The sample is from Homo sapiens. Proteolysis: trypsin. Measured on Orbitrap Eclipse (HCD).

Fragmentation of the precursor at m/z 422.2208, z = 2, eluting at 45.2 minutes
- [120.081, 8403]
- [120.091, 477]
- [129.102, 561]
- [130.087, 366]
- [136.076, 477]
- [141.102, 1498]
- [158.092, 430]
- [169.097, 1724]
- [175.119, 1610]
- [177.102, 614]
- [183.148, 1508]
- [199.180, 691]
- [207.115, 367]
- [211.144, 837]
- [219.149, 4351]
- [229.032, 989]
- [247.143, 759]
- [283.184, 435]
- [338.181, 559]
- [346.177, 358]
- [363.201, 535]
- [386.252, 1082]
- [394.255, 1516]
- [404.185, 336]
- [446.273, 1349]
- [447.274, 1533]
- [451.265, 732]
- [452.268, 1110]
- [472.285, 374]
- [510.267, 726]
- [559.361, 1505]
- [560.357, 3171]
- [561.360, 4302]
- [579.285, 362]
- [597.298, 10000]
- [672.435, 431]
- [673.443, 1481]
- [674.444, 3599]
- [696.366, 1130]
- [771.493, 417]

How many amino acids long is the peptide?
Number of residues: 7.

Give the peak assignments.
- 120.081: imm. F
- 158.092: y1-NH3
- 175.119: y1
- 219.149: a2
- 247.143: b2
- 363.201: y3
- 510.267: y4
- 579.285: y5-H2O
- 597.298: y5
- 696.366: y6

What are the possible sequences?
FVSFTSR, probability 0.99